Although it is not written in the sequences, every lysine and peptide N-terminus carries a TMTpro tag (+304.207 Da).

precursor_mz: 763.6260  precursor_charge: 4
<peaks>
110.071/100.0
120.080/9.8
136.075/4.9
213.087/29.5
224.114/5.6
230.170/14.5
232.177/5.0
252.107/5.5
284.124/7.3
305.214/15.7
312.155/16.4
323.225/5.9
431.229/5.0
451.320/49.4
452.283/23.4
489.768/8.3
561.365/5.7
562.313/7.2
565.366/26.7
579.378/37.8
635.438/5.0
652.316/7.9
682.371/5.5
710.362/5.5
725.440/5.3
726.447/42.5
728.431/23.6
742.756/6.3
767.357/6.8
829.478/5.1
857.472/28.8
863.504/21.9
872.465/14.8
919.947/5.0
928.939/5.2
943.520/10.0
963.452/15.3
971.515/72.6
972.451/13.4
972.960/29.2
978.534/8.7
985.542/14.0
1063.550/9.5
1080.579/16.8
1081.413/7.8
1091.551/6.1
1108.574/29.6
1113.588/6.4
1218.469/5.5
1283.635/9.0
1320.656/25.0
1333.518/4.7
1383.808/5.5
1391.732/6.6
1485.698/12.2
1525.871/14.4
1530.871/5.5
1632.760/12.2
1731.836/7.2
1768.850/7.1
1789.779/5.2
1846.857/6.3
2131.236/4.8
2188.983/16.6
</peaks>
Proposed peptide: FIYENHPDVFSDSSMDHFQK
Confidence in the match: confident, 99%
Modifications: only the fixed ones
Calculated monoisotopic mass: 3050.4730 Da
Cleavages seen: 16 of 19
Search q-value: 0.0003
Taxon: Mus musculus
Identified fragments:
451.320  y1
579.378  y2
726.447  y3
863.504  y4
978.534  y5
489.768  y5^2
1283.635  y8
1485.698  y10
1632.760  y11
1731.836  y12
1846.857  y13
972.451  y14^2
452.283  b1
565.366  b2
728.431  b3
857.472  b4
971.515  b5
1108.574  b6
1320.656  b8
710.362  b9^2
1768.850  b12
2188.983  b16
561.365  y2-H2O
1091.551  b6-NH3
652.316  b8-NH3^2
963.452  b14-NH3^2
829.478  a4
943.520  a5
1080.579  a6
213.087  int. PD
224.114  int. NH-CO
252.107  int. NH
312.155  int. PDV
110.071  imm. H
120.080  imm. F
136.075  imm. Y
305.214  tag ion
972.960  y14^2 M+1

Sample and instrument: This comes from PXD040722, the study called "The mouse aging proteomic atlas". The specimen is from Mus musculus. Conditions of this sample: strain: C57BL/6J; genotype: wild type; mixed in run: ages 6, 15, 24 and 30 months. The peptides result from digestion with trypsin. The instrument in this experiment was Orbitrap Fusion Lumos.